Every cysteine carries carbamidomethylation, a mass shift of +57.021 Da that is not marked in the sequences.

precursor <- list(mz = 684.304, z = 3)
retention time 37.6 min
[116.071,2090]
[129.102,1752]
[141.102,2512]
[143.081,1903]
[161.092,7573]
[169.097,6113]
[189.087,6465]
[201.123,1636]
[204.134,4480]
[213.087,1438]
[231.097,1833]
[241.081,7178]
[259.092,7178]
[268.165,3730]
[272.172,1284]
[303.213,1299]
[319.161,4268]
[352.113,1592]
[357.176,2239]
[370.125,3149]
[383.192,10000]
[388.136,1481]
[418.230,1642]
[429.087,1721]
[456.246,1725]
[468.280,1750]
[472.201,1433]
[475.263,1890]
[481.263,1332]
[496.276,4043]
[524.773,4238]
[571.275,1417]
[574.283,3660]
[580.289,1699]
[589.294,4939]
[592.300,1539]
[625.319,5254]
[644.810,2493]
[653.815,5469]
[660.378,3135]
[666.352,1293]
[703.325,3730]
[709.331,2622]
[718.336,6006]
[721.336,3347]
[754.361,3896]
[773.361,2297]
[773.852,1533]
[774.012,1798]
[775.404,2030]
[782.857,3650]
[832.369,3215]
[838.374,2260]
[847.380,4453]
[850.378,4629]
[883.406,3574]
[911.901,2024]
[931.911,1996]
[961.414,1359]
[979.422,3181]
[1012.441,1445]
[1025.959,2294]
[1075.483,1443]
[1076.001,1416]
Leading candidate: TSPAVDLEEEEEESSVDGK as its M+1 isotope
Confidence: 85%
Competing matches: DLEEEEEESSVDGKGDRK 5%
More than one peptide fits the precursor and some of the fragments.
Mods: none; Calculated monoisotopic mass: 2048.8910 Da; Bond coverage: 11 of 18; Precursor neutral mass: 2049.890 Da (M+1 peak); Residues whose order the peaks leave open: T1-S2, P3-A4, L7-E10, G18-K19
Assigned peaks (best match):
- 129.10: y(1)-H2O
- 161.09: a(2)
- 189.09: b(2)
- 204.13: y(2)
- 268.17: int(PAV)
- 319.16: y(3)
- 357.18: b(4)
- 370.13: int(EEE-H2O)
- 383.19: int(PAVD)
- 388.14: int(EEE)
- 418.23: y(4)
- 456.25: b(5)
- 496.28: int(PAVDL)
- 571.28: b(6)
- 574.28: y(6)-H2O
- 592.30: y(6)
- 625.32: int(PAVDLE)
- 666.35: b(7)-H2O
- 703.33: y(7)-H2O
- 721.34: y(7)
- 832.37: y(8)-H2O
- 850.38: y(8)
- 961.41: y(9)-H2O
- 979.42: y(9)

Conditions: The sample was prepared from Homo sapiens. Method used for fragmentation: HCD.